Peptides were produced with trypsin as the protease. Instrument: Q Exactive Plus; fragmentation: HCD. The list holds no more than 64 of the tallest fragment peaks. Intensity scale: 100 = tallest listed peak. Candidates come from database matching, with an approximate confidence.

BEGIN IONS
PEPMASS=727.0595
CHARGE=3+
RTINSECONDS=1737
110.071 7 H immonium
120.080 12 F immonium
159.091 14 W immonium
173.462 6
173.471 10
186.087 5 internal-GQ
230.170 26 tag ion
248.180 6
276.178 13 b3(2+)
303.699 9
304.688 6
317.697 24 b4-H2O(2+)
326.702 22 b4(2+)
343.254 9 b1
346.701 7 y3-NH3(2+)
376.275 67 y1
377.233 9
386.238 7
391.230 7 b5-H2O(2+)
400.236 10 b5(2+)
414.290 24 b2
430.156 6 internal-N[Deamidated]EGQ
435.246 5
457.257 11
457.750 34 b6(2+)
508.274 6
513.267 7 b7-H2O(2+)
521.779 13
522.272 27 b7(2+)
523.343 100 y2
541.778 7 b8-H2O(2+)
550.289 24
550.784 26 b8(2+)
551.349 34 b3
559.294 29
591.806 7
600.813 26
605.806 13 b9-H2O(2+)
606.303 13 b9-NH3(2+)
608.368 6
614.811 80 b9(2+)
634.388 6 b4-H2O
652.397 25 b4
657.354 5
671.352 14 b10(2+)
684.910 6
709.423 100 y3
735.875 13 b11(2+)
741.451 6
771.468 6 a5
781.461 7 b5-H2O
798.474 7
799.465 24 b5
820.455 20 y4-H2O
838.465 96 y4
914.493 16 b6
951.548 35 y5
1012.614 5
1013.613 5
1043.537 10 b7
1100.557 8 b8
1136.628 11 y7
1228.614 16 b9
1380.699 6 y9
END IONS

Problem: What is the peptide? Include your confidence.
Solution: [TMT6plex]-LAHTFN[Deamidated]EGQIEWFK[TMT6plex]
Probability correct: 99%
Other contenders: n/a

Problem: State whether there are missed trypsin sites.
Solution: Zero missed sites.

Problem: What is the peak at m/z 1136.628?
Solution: You are looking at y7 at m/z 1136.628, which corresponds to the last 7 residues (GQIEWFK), charge 1+.

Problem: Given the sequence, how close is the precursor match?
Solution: m/z (calc) = 727.0578; error = +2.4 ppm.

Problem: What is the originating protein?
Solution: Aconitate hydratase, mitochondrial (CTHT_0048840, G0SB45, Chaetomium thermophilum), residues 737 to 750.